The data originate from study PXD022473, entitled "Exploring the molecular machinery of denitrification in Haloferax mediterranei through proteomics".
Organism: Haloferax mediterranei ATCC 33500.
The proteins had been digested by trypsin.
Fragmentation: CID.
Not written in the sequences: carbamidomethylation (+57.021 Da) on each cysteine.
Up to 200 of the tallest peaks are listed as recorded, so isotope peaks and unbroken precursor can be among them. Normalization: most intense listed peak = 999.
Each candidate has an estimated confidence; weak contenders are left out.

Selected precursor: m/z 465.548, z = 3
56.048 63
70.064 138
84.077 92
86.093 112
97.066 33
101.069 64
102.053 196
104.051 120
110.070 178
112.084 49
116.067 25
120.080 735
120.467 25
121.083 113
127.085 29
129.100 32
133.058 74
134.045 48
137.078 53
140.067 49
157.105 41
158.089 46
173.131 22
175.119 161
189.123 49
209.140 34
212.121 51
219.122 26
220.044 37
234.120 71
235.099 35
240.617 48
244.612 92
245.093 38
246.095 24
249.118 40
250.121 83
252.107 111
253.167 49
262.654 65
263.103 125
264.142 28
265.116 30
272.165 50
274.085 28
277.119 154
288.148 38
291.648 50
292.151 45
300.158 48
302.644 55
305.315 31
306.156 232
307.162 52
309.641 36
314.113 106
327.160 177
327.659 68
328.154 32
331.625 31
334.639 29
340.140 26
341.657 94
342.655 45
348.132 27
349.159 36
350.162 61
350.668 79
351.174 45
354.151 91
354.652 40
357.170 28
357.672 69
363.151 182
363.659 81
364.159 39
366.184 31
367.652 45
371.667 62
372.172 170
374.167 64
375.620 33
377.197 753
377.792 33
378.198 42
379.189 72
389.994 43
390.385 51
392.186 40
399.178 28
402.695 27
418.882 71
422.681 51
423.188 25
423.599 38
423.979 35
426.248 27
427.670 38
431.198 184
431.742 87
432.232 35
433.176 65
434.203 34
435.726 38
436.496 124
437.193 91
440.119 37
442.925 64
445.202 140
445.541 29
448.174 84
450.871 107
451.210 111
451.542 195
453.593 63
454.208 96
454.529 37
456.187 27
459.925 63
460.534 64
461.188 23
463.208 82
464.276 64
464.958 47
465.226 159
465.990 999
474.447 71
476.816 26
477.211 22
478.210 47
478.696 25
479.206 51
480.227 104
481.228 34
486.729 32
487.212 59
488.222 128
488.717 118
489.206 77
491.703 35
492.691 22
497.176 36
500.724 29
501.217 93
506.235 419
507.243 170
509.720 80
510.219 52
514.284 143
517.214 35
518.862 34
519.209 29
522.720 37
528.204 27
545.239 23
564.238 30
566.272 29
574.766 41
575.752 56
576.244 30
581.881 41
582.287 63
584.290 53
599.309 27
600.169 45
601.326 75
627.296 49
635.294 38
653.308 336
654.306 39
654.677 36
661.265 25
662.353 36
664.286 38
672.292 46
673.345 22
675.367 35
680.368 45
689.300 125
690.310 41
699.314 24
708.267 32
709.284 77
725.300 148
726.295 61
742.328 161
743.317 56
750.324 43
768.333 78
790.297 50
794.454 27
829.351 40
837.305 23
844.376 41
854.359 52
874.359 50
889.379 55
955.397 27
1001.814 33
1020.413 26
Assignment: [+43.0058]-GKHNFDFEAMR - possible, 55% / GK[+43.0058]HNFDFEAMR - unlikely, 35%
The site of the modification is ambiguous.
Species: Haloferax mediterranei
Peak labels (best match):
E immonium: 102.053
M immonium: 104.051
H immonium: 110.070
F immonium: 120.080
F immonium+i: 121.083
y1: 175.119
b4^2: 240.617
internal-HN: 252.107
internal-FD: 263.103
internal-FE: 277.119
y2-H2O: 288.148
y2: 306.156
y2+i: 307.162
y5^2: 327.160
y5^2+i: 327.659
b3-NH3: 349.159
b6-NH3^2: 363.151
b3: 366.184
b6^2: 371.667
y3: 377.197
y3+i: 378.198
internal-HNF: 399.178
b7^2: 445.202
b4-NH3: 463.208
b4: 480.227
b4+i: 481.228
y4-H2O: 488.222
y4-NH3: 489.206
b8-H2O^2: 500.724
b8-NH3^2: 501.217
y4: 506.235
y4+i: 507.243
b8^2: 509.720
b8^2+i: 510.219
b9^2: 545.239
b5: 627.296
y5-H2O: 635.294
y5: 653.308
y5+i: 654.306
b6-NH3: 725.300
b6: 742.328
y6-H2O: 750.324
y6: 768.333
b7: 889.379